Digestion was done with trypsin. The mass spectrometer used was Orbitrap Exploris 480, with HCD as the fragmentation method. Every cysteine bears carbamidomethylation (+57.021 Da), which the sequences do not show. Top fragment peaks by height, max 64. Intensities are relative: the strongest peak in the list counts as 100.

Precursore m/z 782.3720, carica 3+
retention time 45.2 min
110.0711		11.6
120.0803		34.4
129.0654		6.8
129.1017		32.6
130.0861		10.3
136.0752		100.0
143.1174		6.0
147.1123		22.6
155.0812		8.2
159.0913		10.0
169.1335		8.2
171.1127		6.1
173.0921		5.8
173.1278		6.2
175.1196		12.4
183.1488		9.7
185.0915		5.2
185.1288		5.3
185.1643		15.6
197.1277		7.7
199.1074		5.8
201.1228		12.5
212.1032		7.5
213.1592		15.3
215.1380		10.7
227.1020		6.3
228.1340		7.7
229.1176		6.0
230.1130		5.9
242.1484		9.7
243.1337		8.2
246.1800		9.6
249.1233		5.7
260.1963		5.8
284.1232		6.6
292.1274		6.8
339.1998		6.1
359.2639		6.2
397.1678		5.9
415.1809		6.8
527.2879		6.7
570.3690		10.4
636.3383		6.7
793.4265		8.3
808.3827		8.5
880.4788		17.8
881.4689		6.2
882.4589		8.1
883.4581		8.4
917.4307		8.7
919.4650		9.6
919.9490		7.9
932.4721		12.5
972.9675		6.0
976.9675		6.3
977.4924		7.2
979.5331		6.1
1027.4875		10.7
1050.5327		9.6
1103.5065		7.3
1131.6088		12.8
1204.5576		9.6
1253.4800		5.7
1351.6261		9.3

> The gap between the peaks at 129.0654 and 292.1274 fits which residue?
A gap of 163.0620 fits tyrosine (Y), residue mass 163.0633.

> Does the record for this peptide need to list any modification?
Negative.

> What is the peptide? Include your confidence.
AGYTDGQCREDLVSAAEYLVK
How sure: firm
Could also be: n/a

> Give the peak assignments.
[(129.0654, "b2"), (129.1017, "y1-18"), (130.0861, "y1-17"), (136.0752, "immonium Y"), (147.1123, "y1"), (212.1032, "SAA-18 internal"), (230.1130, "SAA internal"), (246.1800, "y2"), (292.1274, "b3"), (359.2639, "y3"), (880.4788, "y8"), (976.9675, "y17^2+"), (979.5331, "y9"), (1027.4875, "y18^2+"), (1253.4800, "b11")]